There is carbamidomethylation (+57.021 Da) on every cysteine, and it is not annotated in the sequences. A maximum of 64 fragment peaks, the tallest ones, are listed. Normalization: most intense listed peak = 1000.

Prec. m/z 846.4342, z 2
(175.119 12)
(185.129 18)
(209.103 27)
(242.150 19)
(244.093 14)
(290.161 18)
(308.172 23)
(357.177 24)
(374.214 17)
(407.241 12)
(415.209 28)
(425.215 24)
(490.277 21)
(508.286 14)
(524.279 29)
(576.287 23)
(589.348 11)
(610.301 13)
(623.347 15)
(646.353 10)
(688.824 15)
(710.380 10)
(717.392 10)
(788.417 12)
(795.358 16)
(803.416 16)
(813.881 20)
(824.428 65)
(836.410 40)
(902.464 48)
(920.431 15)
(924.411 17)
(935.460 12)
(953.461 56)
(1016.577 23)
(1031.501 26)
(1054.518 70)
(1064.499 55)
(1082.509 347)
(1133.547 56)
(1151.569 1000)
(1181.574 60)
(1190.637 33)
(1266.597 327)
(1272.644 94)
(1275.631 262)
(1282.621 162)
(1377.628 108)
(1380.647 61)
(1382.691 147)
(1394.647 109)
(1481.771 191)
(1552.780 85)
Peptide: LALQDPTENSVVYSR 99%
Elemental formula: C73H118N20O26; Calculated mass: 1690.8526 Da; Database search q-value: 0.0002; Source protein: Uncharacterized protein (PPAR00522_LOCUS12409, A0A7S0V372); Neutral mass: 1690.854 Da; Stretches of unproven order: L1-A2, Y13-S14
Peak annotations: 175.119 is y1 | 185.129 is b2 | 242.150 is internal LQ | 244.093 is internal QD | 357.177 is internal LQD | 425.215 is y3 | 524.279 is y4 | 576.287 is y10++ | 623.347 is y5 | 688.824 is y12-H2O++ | 710.380 is y6 | 824.428 is y7 | 935.460 is y8-H2O | 953.461 is y8 | 1054.518 is y9 | 1133.547 is y10-H2O | 1151.569 is y10 | 1266.597 is y11 | 1377.628 is y12-NH3 | 1394.647 is y12

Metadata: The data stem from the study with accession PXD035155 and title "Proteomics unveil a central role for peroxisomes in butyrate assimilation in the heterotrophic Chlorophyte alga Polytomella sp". The biological material was derived from Polytomella sp. SAG 198.80. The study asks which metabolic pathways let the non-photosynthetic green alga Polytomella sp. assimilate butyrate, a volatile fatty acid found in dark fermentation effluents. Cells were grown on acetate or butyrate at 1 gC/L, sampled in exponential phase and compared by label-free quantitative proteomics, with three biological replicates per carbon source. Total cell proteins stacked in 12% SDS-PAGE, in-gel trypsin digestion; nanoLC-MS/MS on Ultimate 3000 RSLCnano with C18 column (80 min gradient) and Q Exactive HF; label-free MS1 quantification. The sample: strain: SAG 198.80; material: cells; medium: HAP medium with acetate (1 gC/L); time: exponential growth phase. The proteins had been digested by trypsin. These spectra were measured on Q Exactive HF.